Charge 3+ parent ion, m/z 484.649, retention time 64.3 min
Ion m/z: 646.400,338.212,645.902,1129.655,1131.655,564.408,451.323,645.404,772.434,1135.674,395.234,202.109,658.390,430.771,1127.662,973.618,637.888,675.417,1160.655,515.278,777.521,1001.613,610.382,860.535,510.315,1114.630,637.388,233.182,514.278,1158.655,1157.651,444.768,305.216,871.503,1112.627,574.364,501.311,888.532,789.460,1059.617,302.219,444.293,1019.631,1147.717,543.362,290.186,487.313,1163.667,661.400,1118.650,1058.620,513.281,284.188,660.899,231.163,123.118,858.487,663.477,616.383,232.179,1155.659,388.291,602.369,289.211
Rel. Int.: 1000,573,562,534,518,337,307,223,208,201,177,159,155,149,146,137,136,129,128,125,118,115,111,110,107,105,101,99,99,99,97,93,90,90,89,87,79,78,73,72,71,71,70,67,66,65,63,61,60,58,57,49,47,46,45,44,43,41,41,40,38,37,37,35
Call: [TMTpro]-RVDNVLK[TMTpro]
Reliability: very high
PTMs: a TMTpro tag on the N-terminus and a TMTpro tag on K7; Molecular formula: C52[13C]14H116N14[15N]4O17; Calculated mass: 1450.9117 Da; Explained intensity: 34%; Organism: Mus musculus; Neutral mass: 1450.925 Da; Residues whose order the peaks leave open: V2-D3
Fragment annotation:
b1++	231.16
intact tag	305.22
b3++	338.21
b4++	395.23
b5++	444.77
y1	451.32
y6-H2O++	487.31
b6++	501.31
b2-NH3	543.36
y2	564.41
b3-NH3	658.39
y3	663.48
b3	675.42
b4-NH3	772.43
y4	777.52
b4	789.46
a5	860.54
b5-NH3	871.50
b5	888.53
a6	973.62
b6	1001.61

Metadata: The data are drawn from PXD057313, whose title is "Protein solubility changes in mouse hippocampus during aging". The origin of the sample is Mus musculus. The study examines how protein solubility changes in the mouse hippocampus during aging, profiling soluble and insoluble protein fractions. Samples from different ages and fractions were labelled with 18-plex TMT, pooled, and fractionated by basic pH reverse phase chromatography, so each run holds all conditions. Sample conditions: run type: fraction series; material: hippocampus; fraction: 7. Protein cleavage by trypsin. MS/MS on Orbitrap Exploris 480, fragmentation by HCD.